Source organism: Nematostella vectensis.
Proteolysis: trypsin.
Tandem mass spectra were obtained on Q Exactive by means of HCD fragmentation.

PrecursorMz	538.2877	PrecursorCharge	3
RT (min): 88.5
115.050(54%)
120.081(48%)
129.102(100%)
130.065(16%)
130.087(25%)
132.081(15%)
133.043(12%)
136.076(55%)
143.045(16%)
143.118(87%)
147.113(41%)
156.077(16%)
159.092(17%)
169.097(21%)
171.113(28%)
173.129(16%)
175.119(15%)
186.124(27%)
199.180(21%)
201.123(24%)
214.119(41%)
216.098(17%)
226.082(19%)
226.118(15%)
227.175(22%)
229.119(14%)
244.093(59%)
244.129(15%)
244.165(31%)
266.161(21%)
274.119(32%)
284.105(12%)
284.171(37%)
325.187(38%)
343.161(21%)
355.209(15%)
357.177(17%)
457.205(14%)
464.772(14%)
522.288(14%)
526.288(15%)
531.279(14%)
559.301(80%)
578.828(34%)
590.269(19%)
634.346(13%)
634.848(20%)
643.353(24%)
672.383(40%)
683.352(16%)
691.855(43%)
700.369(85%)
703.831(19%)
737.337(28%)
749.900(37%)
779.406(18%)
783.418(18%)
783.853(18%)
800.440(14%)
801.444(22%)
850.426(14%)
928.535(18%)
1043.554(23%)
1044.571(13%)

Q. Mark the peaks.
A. 147.113 = y1 +K; 284.171 = y2 +H; 355.209 = y3 +A; 559.301 = y5 +GF; 672.383 = y6 +L; 800.440 = y7 +Q; 928.535 = y8 +K; 464.772 = y8^2; 1043.554 = y9 +D; 522.288 = y9^2; 578.828 = y10^2 +I; 643.353 = y11^2 +E; 700.369 = y12^2 +N; 749.900 = y13^2 +V; 115.050 = b1 +[Carbamyl]-A; 214.119 = b2 +V; 457.205 = b4 +NE; 129.102 = y1-H2O; 130.087 = y1-NH3; 266.161 = y2-H2O; 783.418 = y7-NH3; 634.346 = y11-H2O^2; 691.855 = y12-NH3^2; 186.124 = a2; 143.118 = internal-LG-CO; 171.113 = internal-LG; 201.123 = internal-ID-CO; 216.098 = internal-NE-CO; 226.082 = internal-NE-H2O; 229.119 = internal-ID; 244.093 = internal-NE; 244.129 = internal-DK; 343.161 = internal-VNE; 357.177 = internal-NEI; 120.081 = immonium F; 634.848 = y11-H2O^2 isotope

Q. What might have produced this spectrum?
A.
* [Carbamyl]-AVNEIDKQLGFAHK | 85%

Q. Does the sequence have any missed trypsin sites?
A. Total missed: 1 (after K7).

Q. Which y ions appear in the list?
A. y1, y2, y3, y5, y6, y7, y8, y9, y10, y11, y12 and y13.

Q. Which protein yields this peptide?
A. Three-domain arginine kinase (I0FXI8), residues 973 to 986 (not unique: other genes encoding it, 1).